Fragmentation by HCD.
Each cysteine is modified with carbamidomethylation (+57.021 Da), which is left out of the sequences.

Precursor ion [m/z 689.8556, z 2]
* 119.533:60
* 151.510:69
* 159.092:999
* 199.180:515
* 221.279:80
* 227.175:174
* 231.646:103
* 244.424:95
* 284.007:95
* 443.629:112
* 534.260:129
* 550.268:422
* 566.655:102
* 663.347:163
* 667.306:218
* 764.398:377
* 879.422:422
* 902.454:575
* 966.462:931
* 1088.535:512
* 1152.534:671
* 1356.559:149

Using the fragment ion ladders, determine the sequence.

The 2+ precursor at m/z 689.8556 corresponds to a neutral mass of 1377.697 Da.

Reading the y ions from the C-terminus, with water plus a proton (19.018) as the start:
y ion 550.268: +531.250 = an unassigned stretch
y ion 663.347: +113.079 = L/I
y ion 764.398: +101.051 = T
y ion 879.422: +115.024 = D
y ion 966.462: +87.040 = S
y ion 1152.534: +186.072 = W
From the last y ion up to MH+: 226.17 = a mass that would fit L/I + L/I

Sequence with mass gaps: {226.17}WSDTL{531.250}. Read L as L or I.

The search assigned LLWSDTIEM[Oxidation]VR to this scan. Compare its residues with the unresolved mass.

226.17 = LL (calculated 226.168)
531.250 = EM[Oxidation]VR (calculated 531.248)
The whole peptide comes to 1377.696 Da, against 1377.697 measured.

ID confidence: very high, 99%
Labelled peaks:
immonium W	159.09
y8	966.46
y9	1152.53
y8-CH4SO	902.45
a2	199.18
y9-CH4SO	1088.54
y7	879.42
y4	550.27
y6	764.40
b2	227.18
y5	663.35